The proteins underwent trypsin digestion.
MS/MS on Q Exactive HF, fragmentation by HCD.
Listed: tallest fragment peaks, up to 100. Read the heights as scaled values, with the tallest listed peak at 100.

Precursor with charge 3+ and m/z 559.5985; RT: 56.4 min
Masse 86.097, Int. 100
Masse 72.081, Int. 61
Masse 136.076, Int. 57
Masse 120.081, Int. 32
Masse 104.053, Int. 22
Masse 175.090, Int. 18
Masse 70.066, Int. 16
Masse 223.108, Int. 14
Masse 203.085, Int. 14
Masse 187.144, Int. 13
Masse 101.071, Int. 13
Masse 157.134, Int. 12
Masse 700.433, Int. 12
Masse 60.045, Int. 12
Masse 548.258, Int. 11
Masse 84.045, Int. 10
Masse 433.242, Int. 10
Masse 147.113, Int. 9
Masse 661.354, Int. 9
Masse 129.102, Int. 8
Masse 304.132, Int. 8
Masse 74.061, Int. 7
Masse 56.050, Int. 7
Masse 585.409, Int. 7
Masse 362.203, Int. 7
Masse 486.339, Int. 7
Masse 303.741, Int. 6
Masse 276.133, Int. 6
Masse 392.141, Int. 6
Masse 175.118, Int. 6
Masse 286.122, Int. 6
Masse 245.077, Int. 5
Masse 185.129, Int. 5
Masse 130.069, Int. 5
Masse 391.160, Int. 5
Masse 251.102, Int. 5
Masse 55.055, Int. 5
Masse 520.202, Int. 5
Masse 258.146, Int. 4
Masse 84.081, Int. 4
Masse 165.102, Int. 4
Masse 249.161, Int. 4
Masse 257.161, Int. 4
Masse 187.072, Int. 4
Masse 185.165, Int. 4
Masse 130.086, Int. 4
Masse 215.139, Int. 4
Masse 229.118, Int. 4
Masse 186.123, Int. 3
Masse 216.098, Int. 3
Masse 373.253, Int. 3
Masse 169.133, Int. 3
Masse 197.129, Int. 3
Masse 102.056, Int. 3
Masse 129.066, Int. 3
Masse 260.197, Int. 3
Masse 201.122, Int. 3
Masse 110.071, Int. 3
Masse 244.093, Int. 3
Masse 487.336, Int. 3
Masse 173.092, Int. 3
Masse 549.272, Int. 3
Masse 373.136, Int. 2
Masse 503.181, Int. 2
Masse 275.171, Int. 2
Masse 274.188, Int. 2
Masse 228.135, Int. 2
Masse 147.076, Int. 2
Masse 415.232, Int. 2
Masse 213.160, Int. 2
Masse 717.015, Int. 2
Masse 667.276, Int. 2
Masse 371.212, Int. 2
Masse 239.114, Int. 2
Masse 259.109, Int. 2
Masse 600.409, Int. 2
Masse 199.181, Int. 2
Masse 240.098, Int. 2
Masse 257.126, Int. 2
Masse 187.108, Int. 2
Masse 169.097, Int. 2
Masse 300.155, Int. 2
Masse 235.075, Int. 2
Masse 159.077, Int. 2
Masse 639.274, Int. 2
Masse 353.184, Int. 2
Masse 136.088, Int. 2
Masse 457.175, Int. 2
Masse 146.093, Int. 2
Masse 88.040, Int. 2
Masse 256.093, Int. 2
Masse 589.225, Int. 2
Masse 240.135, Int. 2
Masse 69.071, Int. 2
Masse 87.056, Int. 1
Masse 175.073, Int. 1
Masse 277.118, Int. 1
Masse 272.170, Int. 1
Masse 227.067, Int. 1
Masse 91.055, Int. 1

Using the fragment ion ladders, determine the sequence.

The precursor at m/z 559.5985 with charge 3+ has a neutral mass of 1675.774 Da.

y series, C-terminal end first, starting from the mass of water plus a proton (19.018):
y1 147.113: +128.095 = K
y2 275.171: +128.058 = Q
y3 362.203: +87.032 = S
y4 433.242: +71.039 = A
y5 548.258: +115.016 = D
y6 661.354: +113.096 = L/I
Whole peptide (MH+) minus the last y ion: 1015.43 = a stretch of undetermined residues

b fragments, read from the N-terminus, starting with one proton (1.007):
b2 276.133: +275.126 = a gap (could be F + Q, or K + M(+15.99), in either order)
b3 391.160: +115.027 = D
b4 520.202: +129.042 = E
b5 667.276: +147.074 = F

From b 667.276, y 661.354 and the neutral mass: 349.16 = a gap (could be W + Y, in either order)

Putting the steps together: <gap 275.126>DEF<gap 349.16>LDASQK. This is not a full sequence. Mass does not tell L from I, so L stands for either.

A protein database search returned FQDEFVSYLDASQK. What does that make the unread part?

The gap of 275.126 is FQ, calculated 275.127.
The gap of 349.16 is VSY, calculated 349.164.
Total: 1675.773 Da calculated, 1675.774 Da from the precursor.

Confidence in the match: 0.99
Labelled peaks: S immonium at 60.045, V immonium at 72.081, y1²⁺ at 74.061, E-H2O immonium at 84.045, K-NH3 immonium at 84.081, L/I immonium at 86.097, D immonium at 88.040, Q immonium at 101.071, E immonium at 102.056, F immonium at 120.081, y1-H2O at 129.102, y1-NH3 at 130.086, Y immonium at 136.076, y1 at 147.113, int AS at 159.077, int VS-H2O at 169.097, y3-NH3²⁺ at 173.092, int DA at 187.072, int VS at 187.108, int LD-CO at 201.122, int SQ at 216.098, int SY-CO at 223.108, int DE-H2O at 227.067, int LD at 229.118, int QD at 244.093, int DE at 245.077, int SY at 251.102, y2-H2O at 257.161, y2-NH3 at 258.146, b2-NH3 at 259.109, y2 at 275.171, b2 at 276.133, int EF at 277.118, int LDA at 300.155, y3 at 362.203, int QDE at 373.136, b3 at 391.160, y4-H2O at 415.232, y4 at 433.242, b4-NH3 at 503.181, b4 at 520.202, y5 at 548.258, a5 at 639.274, y6 at 661.354, b5 at 667.276